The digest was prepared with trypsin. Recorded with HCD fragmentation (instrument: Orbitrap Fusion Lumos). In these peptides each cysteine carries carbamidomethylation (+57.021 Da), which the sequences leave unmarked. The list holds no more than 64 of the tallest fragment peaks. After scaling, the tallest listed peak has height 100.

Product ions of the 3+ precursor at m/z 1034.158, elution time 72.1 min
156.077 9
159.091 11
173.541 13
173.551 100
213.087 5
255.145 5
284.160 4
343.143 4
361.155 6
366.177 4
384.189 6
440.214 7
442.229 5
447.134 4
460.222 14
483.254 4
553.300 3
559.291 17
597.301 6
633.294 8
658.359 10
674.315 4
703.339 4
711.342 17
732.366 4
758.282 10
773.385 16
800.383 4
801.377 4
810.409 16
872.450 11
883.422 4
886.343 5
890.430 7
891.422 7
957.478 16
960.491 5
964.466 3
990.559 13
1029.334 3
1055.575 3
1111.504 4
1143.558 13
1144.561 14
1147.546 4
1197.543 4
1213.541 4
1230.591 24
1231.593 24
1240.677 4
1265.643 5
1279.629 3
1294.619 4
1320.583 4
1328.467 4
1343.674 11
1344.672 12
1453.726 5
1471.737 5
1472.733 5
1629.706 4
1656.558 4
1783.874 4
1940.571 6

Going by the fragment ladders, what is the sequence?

For precursor m/z 1034.158 and charge 3+: neutral mass 3099.452 Da.

y ladder (C-terminus first), start = water + proton (19.018):
y1 156.077: +137.059 = H
y2 255.145: +99.068 = V
y3 384.189: +129.044 = E
y4 483.254: +99.065 = V
y5 597.301: +114.047 = N
y6 711.342: +114.041 = N
y7 810.409: +99.067 = V
y8 957.478: +147.069 = F
y9 1143.558: +186.080 = W
y10 1230.591: +87.033 = S
y11 1343.674: +113.083 = L/I
y12 1471.737: +128.063 = Q
What remains between the final y ion and the whole peptide (MH+)? 1628.72 = an unresolved gap

Reading from the N-terminal end, the b series starts at a proton (1.007):
b? 361.155: +360.148 = an unresolved gap
b? 460.222: +99.067 = V
b? 559.291: +99.069 = V
b? 658.359: +99.068 = V
b? 773.385: +115.026 = D
b? 872.450: +99.065 = V

The complement of y 1471.737 lies 757.28 from b 872.450: an unresolved gap

The steps fix [gap 360.148]VVVDV[gap 757.28]QLSWFVNNVEVH, where a mass stands for residues that they leave open. L = Leu or Ile.

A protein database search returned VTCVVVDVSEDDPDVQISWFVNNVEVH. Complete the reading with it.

The gap of 360.148 is VTC[Carbamidomethyl], calculated 360.147.
The gap of 757.28 is SEDDPDV, calculated 757.277.
Peptide mass: 3099.450 Da (calculated).

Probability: 99%
Labelled peaks: y10 iso1 1231.593 | y10 1230.591 | y6 711.342 | b5 559.291 | y8 957.478 | b7 773.385 | y7 810.409 | b4 460.222 | y9 iso1 1144.561 | y9 1143.558 | y11 iso1 1344.672 | y11 1343.674 | b8 872.450 | Imm-W 159.091 | b6 658.359 | y1 156.077 | int. PDVQ 440.214 | y3 384.189 | b3 361.155 | y5 597.301 | y2 255.145 | y12 iso1 1472.733 | y12-H2O 1453.726 | y12 1471.737 | int. DP 213.087 | int. NVEV 442.229 | b3-H2O 343.143 | y3-H2O 366.177 | int. SEDD 447.134 | y4 483.254 | int. PDVQI 553.300